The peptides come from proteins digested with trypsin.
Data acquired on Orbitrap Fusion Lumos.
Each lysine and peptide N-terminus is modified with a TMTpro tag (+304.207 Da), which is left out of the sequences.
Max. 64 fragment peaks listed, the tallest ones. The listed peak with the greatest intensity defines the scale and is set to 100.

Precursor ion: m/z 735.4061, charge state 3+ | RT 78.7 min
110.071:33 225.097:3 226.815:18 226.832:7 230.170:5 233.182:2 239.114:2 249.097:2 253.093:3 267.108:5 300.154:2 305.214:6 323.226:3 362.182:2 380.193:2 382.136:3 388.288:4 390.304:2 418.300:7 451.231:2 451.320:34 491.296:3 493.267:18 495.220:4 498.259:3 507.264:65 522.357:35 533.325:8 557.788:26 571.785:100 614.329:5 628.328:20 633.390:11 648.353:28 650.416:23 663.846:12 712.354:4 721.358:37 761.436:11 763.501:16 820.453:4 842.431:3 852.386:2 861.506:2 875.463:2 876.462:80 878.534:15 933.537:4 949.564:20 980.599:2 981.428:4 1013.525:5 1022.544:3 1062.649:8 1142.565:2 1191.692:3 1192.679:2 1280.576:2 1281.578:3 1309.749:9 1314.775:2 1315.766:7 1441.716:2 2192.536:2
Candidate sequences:
1. IDDIDHEIADLQAK, probability 0.99
Elemental formula: C84[13C]14H160N20[15N]4O32; Theoretical neutral mass: 2203.1982 Da; Matched intensity: 81%; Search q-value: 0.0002; Observed mass: 2203.196 Da; Order not fixed by the main ion series: none
Marked peaks: 110.071 -> immonium H | 225.097 -> int. DH-CO | 239.114 -> int. HE-CO | 249.097 -> int. HE-H2O | 253.093 -> int. DH | 267.108 -> int. HE | 300.154 -> int. IAD | 305.214 -> whole tag | 362.182 -> int. HEI-H2O | 380.193 -> int. HEI | 382.136 -> int. DHE | 390.304 -> a_1 | 418.300 -> b_1 | 451.231 -> int. HEIA | 451.320 -> y_1 | 495.220 -> int. IDHE | 498.259 -> b_6-H2O^2+ | 507.264 -> b_6^2+ | 522.357 -> y_2 | 533.325 -> b_2 | 571.785 -> b_7^2+ | 628.328 -> b_8^2+ | 633.390 -> y_3-NH3 | 648.353 -> b_3 | 650.416 -> y_3 | 663.846 -> b_9^2+ | 712.354 -> b_10-H2O^2+ | 721.358 -> b_10^2+ | 761.436 -> b_4 | 763.501 -> y_4 | 861.506 -> y_5-NH3 | 876.462 -> b_5 | 878.534 -> y_5 | 949.564 -> y_6 | 1013.525 -> b_6 | 1062.649 -> y_7 | 1142.565 -> b_7 | 1191.692 -> y_8 | 1441.716 -> b_10